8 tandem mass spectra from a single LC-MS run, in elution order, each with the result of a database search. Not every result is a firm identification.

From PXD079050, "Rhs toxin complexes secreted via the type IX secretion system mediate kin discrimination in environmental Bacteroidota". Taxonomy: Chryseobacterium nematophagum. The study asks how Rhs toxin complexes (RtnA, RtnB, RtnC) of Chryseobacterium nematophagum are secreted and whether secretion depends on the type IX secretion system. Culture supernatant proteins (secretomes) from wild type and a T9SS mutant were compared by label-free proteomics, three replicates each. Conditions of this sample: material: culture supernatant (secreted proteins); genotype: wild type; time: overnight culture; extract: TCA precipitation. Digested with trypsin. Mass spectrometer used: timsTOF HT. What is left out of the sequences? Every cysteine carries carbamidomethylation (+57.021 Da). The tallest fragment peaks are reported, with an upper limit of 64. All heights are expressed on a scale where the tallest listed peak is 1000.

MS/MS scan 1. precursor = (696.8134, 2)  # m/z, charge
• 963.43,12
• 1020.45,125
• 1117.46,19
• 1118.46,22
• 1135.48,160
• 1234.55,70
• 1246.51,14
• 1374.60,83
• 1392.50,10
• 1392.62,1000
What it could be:
  GTVN[+0.9840]GMDDRNNAK (0.90)
Molecular formula: C53H89N19O23S
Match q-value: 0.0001
Fragment assignments:
• 963.43,12 y8
• 1020.45,125 y9
• 1117.46,19 y10-18
• 1118.46,22 y10-17
• 1135.48,160 y10
• 1234.55,70 y11
• 1246.51,14 b12
• 1374.60,83 n/a
• 1392.50,10 n/a
• 1392.62,1000 precursor

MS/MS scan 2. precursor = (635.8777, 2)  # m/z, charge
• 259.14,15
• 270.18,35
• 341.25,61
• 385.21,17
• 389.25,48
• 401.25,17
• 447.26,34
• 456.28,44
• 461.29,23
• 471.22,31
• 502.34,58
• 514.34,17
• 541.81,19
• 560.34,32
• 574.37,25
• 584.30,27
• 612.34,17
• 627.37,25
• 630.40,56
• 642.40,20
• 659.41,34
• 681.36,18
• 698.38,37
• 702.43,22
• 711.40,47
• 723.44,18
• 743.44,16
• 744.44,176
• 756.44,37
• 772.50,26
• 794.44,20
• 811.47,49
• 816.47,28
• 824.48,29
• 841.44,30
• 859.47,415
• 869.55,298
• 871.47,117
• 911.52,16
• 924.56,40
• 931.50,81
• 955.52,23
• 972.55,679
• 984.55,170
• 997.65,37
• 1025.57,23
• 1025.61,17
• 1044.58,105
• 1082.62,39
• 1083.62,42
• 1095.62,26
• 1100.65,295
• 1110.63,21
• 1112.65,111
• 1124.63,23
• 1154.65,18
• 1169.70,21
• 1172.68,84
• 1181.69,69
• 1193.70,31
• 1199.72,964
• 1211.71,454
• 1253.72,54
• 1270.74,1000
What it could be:
  TGDKPLVLSNVK (0.90)
Molecular formula: C56H99N15O18
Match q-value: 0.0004
Cleavage: one end was not made by the enzyme
Fragment assignments:
• 259.14,15 n/a
• 270.18,35 n/a
• 341.25,61 n/a
• 385.21,17 n/a
• 389.25,48 n/a
• 401.25,17 n/a
• 447.26,34 y4
• 456.28,44 n/a
• 461.29,23 n/a
• 471.22,31 n/a
• 502.34,58 n/a
• 514.34,17 n/a
• 541.81,19 n/a
• 560.34,32 y5
• 574.37,25 n/a
• 584.30,27 n/a
• 612.34,17 b6
• 627.37,25 precursor-17^2
• 630.40,56 n/a
• 642.40,20 n/a
• 659.41,34 y6
• 681.36,18 n/a
• 698.38,37 n/a
• 702.43,22 n/a
• 711.40,47 b7
• 723.44,18 n/a
• 743.44,16 n/a
• 744.44,176 n/a
• 756.44,37 n/a
• 772.50,26 y7
• 794.44,20 n/a
• 811.47,49 n/a
• 816.47,28 n/a
• 824.48,29 b8
• 841.44,30 n/a
• 859.47,415 n/a
• 869.55,298 y8
• 871.47,117 n/a
• 911.52,16 b9
• 924.56,40 n/a
• 931.50,81 n/a
• 955.52,23 n/a
• 972.55,679 n/a
• 984.55,170 n/a
• 997.65,37 y9
• 1025.57,23 b10
• 1025.61,17 n/a
• 1044.58,105 n/a
• 1082.62,39 n/a
• 1083.62,42 n/a
• 1095.62,26 n/a
• 1100.65,295 n/a
• 1110.63,21 n/a
• 1112.65,111 n/a
• 1124.63,23 b11
• 1154.65,18 n/a
• 1169.70,21 y11
• 1172.68,84 n/a
• 1181.69,69 n/a
• 1193.70,31 n/a
• 1199.72,964 n/a
• 1211.71,454 n/a
• 1253.72,54 n/a
• 1270.74,1000 precursor

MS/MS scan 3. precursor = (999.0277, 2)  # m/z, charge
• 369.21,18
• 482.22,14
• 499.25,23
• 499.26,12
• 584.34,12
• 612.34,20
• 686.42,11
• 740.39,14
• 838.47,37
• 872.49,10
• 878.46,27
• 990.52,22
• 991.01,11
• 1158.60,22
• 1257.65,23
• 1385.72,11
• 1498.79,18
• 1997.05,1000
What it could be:
  LQQ[+0.9840]QIQVGNDWTNKPVK (0.40)
  LQQQ[+0.9840]IQVGNDWTNKPVK (0.40)
  LQ[+0.9840]QQIQVGNDWTNKPVK (0.05)
Localization is not certain.
Fragment assignments, assuming the first:
• 369.21,18 n/a
• 482.22,14 b4-17
• 499.25,23 b4
• 499.26,12 n/a
• 584.34,12 a5
• 612.34,20 b5
• 686.42,11 y6
• 740.39,14 b6
• 838.47,37 n/a
• 872.49,10 y7
• 878.46,27 y15^2
• 990.52,22 precursor-17^2
• 991.01,11 n/a
• 1158.60,22 y10
• 1257.65,23 y11
• 1385.72,11 y12
• 1498.79,18 y13
• 1997.05,1000 precursor

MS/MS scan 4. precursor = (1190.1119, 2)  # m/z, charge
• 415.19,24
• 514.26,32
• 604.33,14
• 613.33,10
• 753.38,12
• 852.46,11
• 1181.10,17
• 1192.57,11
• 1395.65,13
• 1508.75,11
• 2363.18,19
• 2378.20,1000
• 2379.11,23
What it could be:
  NSNVVVGTVIGFHEGTYSLQEK isolated at M+1 (0.90)
Molecular formula: C105H164N28O35
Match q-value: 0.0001
Fragment assignments:
• 415.19,24 b4
• 514.26,32 b5
• 604.33,14 y5
• 613.33,10 b6
• 753.38,12 b8-18
• 852.46,11 b9-18
• 1181.10,17 precursor-17^2
• 1192.57,11 n/a
• 1395.65,13 y12
• 1508.75,11 y13
• 2363.18,19 n/a
• 2378.20,1000 precursor
• 2379.11,23 n/a

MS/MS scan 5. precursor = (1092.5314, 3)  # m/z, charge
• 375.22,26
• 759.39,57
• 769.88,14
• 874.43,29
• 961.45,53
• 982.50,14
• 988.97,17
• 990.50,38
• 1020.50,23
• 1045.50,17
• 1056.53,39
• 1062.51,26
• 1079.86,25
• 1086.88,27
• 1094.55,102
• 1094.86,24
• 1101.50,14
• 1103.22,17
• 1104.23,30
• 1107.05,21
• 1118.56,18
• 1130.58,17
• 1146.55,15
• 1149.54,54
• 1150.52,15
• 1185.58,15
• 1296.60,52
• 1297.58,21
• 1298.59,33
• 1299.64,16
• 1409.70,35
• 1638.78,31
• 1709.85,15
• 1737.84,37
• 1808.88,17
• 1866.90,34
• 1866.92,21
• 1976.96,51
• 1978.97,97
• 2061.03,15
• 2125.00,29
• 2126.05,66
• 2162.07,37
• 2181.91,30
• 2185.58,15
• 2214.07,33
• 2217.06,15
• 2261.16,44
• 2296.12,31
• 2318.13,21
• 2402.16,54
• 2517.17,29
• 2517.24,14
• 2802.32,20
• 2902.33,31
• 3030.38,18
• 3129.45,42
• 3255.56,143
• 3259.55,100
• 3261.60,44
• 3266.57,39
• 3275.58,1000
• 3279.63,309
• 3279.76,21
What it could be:
  KYTISSYNVGADPANGVQ[+0.9840]IFSTSDGNNVEVK (0.90)
  KYTISSYNVGADPAN[+0.9840]GVQIFSTSDGNNVEVK (0.05)
Localization is not certain.
Molecular formula: C142H219N37O52
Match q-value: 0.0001
Fragment assignments, assuming the first:
• 375.22,26 y3
• 759.39,57 y7
• 769.88,14 y14^2
• 874.43,29 y8
• 961.45,53 y9
• 982.50,14 n/a
• 988.97,17 y19^2
• 990.50,38 b19^2
• 1020.50,23 n/a
• 1045.50,17 y10-17
• 1056.53,39 b9
• 1062.51,26 y10
• 1079.86,25 n/a
• 1086.88,27 n/a
• 1094.55,102 n/a
• 1094.86,24 n/a
• 1101.50,14 y22-18^2
• 1103.22,17 n/a
• 1104.23,30 n/a
• 1107.05,21 n/a
• 1118.56,18 n/a
• 1130.58,17 n/a
• 1146.55,15 n/a
• 1149.54,54 y11
• 1150.52,15 n/a
• 1185.58,15 n/a
• 1296.60,52 y12
• 1297.58,21 n/a
• 1298.59,33 y25^2
• 1299.64,16 b12
• 1409.70,35 y13
• 1638.78,31 b16
• 1709.85,15 a17
• 1737.84,37 b17
• 1808.88,17 y17
• 1866.90,34 b18
• 1866.92,21 n/a
• 1976.96,51 y19
• 1978.97,97 n/a
• 2061.03,15 n/a
• 2125.00,29 n/a
• 2126.05,66 n/a
• 2162.07,37 n/a
• 2181.91,30 n/a
• 2185.58,15 n/a
• 2214.07,33 b21
• 2217.06,15 n/a
• 2261.16,44 n/a
• 2296.12,31 n/a
• 2318.13,21 n/a
• 2402.16,54 b23
• 2517.17,29 b24
• 2517.24,14 n/a
• 2802.32,20 b27
• 2902.33,31 n/a
• 3030.38,18 b29
• 3129.45,42 b30
• 3255.56,143 n/a
• 3259.55,100 n/a
• 3261.60,44 n/a
• 3266.57,39 n/a
• 3275.58,1000 precursor
• 3279.63,309 n/a
• 3279.76,21 n/a

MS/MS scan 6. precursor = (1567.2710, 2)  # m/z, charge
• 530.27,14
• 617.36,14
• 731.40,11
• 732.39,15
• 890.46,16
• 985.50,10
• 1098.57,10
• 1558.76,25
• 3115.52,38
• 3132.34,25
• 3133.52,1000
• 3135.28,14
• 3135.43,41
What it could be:
  VTSEILNNNLISSTTDYSYQSAN[+0.9840]GLNVSK (0.55)
Fragment assignments:
• 530.27,14 b5
• 617.36,14 y6
• 731.40,11 n/a
• 732.39,15 y7
• 890.46,16 y9
• 985.50,10 b9
• 1098.57,10 b10
• 1558.76,25 precursor-17^2
• 3115.52,38 n/a
• 3132.34,25 n/a
• 3133.52,1000 precursor
• 3135.28,14 n/a
• 3135.43,41 n/a

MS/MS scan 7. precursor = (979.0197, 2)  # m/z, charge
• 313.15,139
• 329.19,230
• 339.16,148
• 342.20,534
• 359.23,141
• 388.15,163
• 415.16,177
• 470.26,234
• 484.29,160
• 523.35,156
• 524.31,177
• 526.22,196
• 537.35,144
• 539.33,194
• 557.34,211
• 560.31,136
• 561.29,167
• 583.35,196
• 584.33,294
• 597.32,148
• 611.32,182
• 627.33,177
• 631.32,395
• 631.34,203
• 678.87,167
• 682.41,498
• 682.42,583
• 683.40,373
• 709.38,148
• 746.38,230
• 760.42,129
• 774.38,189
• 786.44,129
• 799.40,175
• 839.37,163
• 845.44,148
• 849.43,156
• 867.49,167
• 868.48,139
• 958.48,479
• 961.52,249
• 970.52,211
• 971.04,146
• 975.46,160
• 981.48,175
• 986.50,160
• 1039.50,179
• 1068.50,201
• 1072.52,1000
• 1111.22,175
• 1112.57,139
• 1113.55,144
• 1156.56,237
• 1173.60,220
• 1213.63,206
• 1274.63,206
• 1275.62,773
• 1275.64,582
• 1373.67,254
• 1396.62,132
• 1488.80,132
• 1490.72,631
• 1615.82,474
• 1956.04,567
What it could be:
  DLLQ[+0.9840]LVTTNNVNALENGK (0.40)
Fragment assignments:
• 313.15,139 n/a
• 329.19,230 n/a
• 339.16,148 n/a
• 342.20,534 b3
• 359.23,141 n/a
• 388.15,163 n/a
• 415.16,177 n/a
• 470.26,234 n/a
• 484.29,160 n/a
• 523.35,156 n/a
• 524.31,177 n/a
• 526.22,196 n/a
• 537.35,144 n/a
• 539.33,194 n/a
• 557.34,211 n/a
• 560.31,136 y5
• 561.29,167 n/a
• 583.35,196 n/a
• 584.33,294 b5
• 597.32,148 n/a
• 611.32,182 n/a
• 627.33,177 n/a
• 631.32,395 n/a
• 631.34,203 y6
• 678.87,167 n/a
• 682.41,498 n/a
• 682.42,583 n/a
• 683.40,373 b6
• 709.38,148 n/a
• 746.38,230 n/a
• 760.42,129 n/a
• 774.38,189 n/a
• 786.44,129 n/a
• 799.40,175 n/a
• 839.37,163 n/a
• 845.44,148 n/a
• 849.43,156 n/a
• 867.49,167 b8-18
• 868.48,139 b8-17
• 958.48,479 y9
• 961.52,249 n/a
• 970.52,211 precursor-17^2
• 971.04,146 n/a
• 975.46,160 n/a
• 981.48,175 n/a
• 986.50,160 n/a
• 1039.50,179 n/a
• 1068.50,201 n/a
• 1072.52,1000 y10
• 1111.22,175 n/a
• 1112.57,139 n/a
• 1113.55,144 n/a
• 1156.56,237 y11-17
• 1173.60,220 y11
• 1213.63,206 n/a
• 1274.63,206 y12
• 1275.62,773 n/a
• 1275.64,582 n/a
• 1373.67,254 n/a
• 1396.62,132 n/a
• 1488.80,132 n/a
• 1490.72,631 n/a
• 1615.82,474 y15
• 1956.04,567 n/a

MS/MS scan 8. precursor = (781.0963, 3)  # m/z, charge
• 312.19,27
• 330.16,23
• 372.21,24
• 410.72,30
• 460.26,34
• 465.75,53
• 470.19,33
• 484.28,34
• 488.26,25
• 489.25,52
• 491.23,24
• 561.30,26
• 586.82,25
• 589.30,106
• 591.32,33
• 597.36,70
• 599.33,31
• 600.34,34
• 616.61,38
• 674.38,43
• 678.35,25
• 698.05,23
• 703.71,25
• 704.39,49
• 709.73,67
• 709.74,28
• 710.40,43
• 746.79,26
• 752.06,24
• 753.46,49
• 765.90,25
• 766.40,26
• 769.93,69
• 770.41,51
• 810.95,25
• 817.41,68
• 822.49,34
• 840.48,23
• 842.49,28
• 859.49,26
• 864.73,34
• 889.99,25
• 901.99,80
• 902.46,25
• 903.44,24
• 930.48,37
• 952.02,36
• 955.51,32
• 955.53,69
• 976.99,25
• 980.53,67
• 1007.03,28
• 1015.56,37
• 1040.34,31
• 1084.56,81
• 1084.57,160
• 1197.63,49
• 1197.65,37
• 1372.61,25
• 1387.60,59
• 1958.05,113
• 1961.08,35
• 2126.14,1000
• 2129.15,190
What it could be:
  TLPAGVYTLN[+0.9840]LLEN[+0.9840]SGVIISHK (0.85)
Molecular formula: C106H173N25O34
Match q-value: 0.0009
Fragment assignments:
• 312.19,27 b3
• 330.16,23 n/a
• 372.21,24 n/a
• 410.72,30 n/a
• 460.26,34 n/a
• 465.75,53 n/a
• 470.19,33 n/a
• 484.28,34 y4
• 488.26,25 n/a
• 489.25,52 n/a
• 491.23,24 n/a
• 561.30,26 n/a
• 586.82,25 n/a
• 589.30,106 n/a
• 591.32,33 n/a
• 597.36,70 y5
• 599.33,31 y11^2
• 600.34,34 n/a
• 616.61,38 n/a
• 674.38,43 n/a
• 678.35,25 n/a
• 698.05,23 n/a
• 703.71,25 n/a
• 704.39,49 y13-18^2
• 709.73,67 n/a
• 709.74,28 n/a
• 710.40,43 n/a
• 746.79,26 n/a
• 752.06,24 n/a
• 753.46,49 y7
• 765.90,25 n/a
• 766.40,26 n/a
• 769.93,69 y14^2
• 770.41,51 n/a
• 810.95,25 n/a
• 817.41,68 n/a
• 822.49,34 y8-18
• 840.48,23 y8
• 842.49,28 n/a
• 859.49,26 n/a
• 864.73,34 n/a
• 889.99,25 n/a
• 901.99,80 y16^2
• 902.46,25 n/a
• 903.44,24 n/a
• 930.48,37 n/a
• 952.02,36 n/a
• 955.51,32 n/a
• 955.53,69 y9
• 976.99,25 n/a
• 980.53,67 n/a
• 1007.03,28 y19-17^2
• 1015.56,37 y19^2
• 1040.34,31 n/a
• 1084.56,81 y10
• 1084.57,160 n/a
• 1197.63,49 n/a
• 1197.65,37 y11
• 1372.61,25 n/a
• 1387.60,59 n/a
• 1958.05,113 n/a
• 1961.08,35 n/a
• 2126.14,1000 n/a
• 2129.15,190 n/a